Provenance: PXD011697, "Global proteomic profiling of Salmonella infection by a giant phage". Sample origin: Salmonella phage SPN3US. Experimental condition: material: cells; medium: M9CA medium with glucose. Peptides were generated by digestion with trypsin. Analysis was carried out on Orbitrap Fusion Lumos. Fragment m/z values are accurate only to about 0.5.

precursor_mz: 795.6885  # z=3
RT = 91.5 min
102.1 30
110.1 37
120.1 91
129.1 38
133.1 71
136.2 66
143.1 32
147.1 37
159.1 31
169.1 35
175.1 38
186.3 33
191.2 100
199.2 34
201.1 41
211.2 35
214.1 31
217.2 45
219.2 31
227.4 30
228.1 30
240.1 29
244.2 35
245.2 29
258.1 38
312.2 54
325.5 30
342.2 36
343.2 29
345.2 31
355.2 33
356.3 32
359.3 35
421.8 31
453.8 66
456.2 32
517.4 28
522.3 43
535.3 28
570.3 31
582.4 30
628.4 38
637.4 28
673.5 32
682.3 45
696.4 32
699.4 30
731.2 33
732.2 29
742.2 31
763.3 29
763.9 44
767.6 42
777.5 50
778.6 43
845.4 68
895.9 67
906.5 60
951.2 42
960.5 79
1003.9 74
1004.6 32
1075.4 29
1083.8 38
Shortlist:
1. AFC(+57.02)SETYEVYNDFREEIGR - almost certain, 99%
Modified residues: carbamidomethylation on C3 | Elemental formula: C104H149N27O36S | Calculated monoisotopic mass: 2384.0379 Da | Mass error: +2.4 ppm | Backbone bonds with an ion: 10 of 18
Annotation: y1 +R at 175.1, y3 +IG at 345.2, y7 at 906.5, y11++ at 699.4, y12++ +E at 763.9, y13++ +Y at 845.4, y14++ +T at 895.9, y15++ +E at 960.5, y16++ +S at 1003.9, y17++ +C(+57.02) at 1083.8, b2 +AF at 219.2, b6 at 696.4, y2-H2O at 214.1, b9-H2O++ at 535.3, a2 at 191.2, y17-H2O++ or y17-NH3++ at 1075.4, immonium F at 120.1, immonium Y at 136.2